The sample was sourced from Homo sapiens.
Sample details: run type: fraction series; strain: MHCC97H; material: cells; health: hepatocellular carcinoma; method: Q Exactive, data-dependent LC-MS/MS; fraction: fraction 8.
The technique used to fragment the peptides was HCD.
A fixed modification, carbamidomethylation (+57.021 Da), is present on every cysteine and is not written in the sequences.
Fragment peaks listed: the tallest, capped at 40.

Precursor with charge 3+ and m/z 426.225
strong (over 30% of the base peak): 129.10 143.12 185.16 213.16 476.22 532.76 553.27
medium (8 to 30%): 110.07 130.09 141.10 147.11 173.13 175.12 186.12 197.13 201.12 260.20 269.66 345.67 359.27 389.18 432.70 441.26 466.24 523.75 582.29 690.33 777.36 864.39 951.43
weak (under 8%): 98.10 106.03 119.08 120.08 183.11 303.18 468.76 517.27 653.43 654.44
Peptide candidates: {"IVLSSSHSYQR": "almost certain"}
Theoretical neutral mass: 1275.6571 Da
Explained intensity: 67%
Bond coverage: 10 of 10
From protein: Proteasome assembly chaperone 2 (PSMG2, Q969U7)
Protein's organism: Homo sapiens
Residues the ladder does not order: none
Matched peaks: 110.07 = imm H, 173.13 = internal LS-CO, 175.12 = y1, 183.11 = internal LS-H2O, 185.16 = a2, 201.12 = internal LS, 213.16 = b2, 303.18 = y2, 345.67 = y5^2+, 389.18 = y6^2+, 432.70 = y7^2+, 466.24 = y3, 476.22 = y8^2+, 523.75 = y9-H2O^2+, 532.76 = y9^2+, 553.27 = y4, 582.29 = y10^2+, 690.33 = y5, 777.36 = y6, 864.39 = y7, 951.43 = y8